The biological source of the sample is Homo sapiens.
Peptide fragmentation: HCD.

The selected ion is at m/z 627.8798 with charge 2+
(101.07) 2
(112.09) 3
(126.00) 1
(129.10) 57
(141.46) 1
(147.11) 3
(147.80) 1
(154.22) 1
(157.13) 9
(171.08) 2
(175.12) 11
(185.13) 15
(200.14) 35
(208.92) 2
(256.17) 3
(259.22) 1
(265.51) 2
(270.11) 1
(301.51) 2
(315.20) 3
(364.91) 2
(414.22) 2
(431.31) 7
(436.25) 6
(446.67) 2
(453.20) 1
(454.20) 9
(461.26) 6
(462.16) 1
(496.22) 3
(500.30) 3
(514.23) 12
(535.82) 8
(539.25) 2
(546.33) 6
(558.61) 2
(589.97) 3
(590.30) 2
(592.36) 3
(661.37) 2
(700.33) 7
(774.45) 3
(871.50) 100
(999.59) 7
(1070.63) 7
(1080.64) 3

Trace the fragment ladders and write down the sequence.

Since the precursor at m/z 627.8798 has charge 2+, its neutral mass is 1253.745 Da.

The y-ion series, read from the C-terminus, with a start of 19.018 (water plus a proton):
y1 175.12: +156.10 = R
y3 431.31: +256.19 = a mass that would fit K + K
y4 546.33: +115.02 = D
y5 661.37: +115.04 = D
y6 774.45: +113.08 = L/I
y7 871.50: +97.05 = P
y8 999.59: +128.09 = K
y9 1070.63: +71.04 = A
Spacing between the final y ion and MH+: 184.12 = a gap that may be A + L/I (this step gives no order)

b series, N-terminal end first, starting from the mass of a proton (1.007):
b2 185.13: +184.12 = a gap that may be A + L/I (this step gives no order)
b3 256.17: +71.04 = A
b? 1080.64: +824.47 = a stretch that the mass alone does not identify
Step from the final b ion to the whole peptide (MH+ - H2O): 156.10 = R

So far the sequence reads <gap 184.12>AKPLDD<gap 256.19>R, with masses in place of the unread parts. Each L may be isoleucine.

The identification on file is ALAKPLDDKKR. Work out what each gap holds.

- AL: calculated 184.121, observed 184.12
- KK: calculated 256.190, observed 256.19
Calculated mass 1253.746 Da; observed 1253.745 Da.

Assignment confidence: 0.99
Matched peaks:
112.09: immonium R-NH3
157.13: a2
175.12: y1
185.13: b2
200.14: internal AK
256.17: b3
431.31: y3
436.25: y7^2
500.30: y8^2
535.82: y9^2
546.33: y4
592.36: y10^2
661.37: y5
774.45: y6
871.50: y7
999.59: y8
1070.63: y9
1080.64: b10